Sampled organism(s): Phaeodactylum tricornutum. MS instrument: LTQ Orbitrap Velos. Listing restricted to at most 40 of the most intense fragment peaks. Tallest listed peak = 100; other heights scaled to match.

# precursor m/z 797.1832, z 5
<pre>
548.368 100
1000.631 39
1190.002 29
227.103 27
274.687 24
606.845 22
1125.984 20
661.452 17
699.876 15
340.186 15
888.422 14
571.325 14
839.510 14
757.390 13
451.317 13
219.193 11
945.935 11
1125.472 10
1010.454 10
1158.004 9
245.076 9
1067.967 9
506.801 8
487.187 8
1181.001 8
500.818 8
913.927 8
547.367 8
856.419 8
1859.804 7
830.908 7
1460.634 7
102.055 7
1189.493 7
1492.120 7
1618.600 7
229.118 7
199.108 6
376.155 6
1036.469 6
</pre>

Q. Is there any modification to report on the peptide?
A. Yes, it has an iTRAQ 8-plex tag on the N-terminus, oxidation on M1, an iTRAQ 8-plex tag on K2, oxidation on M9, oxidation on M20 and an iTRAQ 8-plex tag on K26.

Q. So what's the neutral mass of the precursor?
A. (m/z − 1.00728) × 5 = 3980.880 Da.

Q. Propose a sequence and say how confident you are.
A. [+304.2054]-M[+15.9949]K[+304.2054]QEAGEDM[+15.9949]DDEDDEVEDLM[+15.9949]PEILPK[+304.2054]
Est. probability: 0.99

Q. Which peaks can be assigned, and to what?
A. y2 = 548.368, y6 = 1000.631, b15++ = 1190.002, internal PE = 227.103, y2++ = 274.687, b5++ = 606.845, b14++ isotope = 1125.984, y3 = 661.452, b7++ = 699.876, internal PEI = 340.186, b10++ = 888.422, b4++ = 571.325, b8++ = 757.390, y1 = 451.317, b11++ = 945.935, b14++ = 1125.472, b12++ = 1010.454, internal ED = 245.076, b13++ = 1067.967, b3++ = 506.801, b15-H2O++ = 1181.001, y6++ = 500.818, b9++ = 830.908, imm(E) = 102.055, internal EV = 229.118, internal PE-CO = 199.108, internal DLM[+15.9949] = 376.155

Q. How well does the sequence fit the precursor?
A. The calculated value is m/z 797.1839, and the resulting error is -0.9 ppm.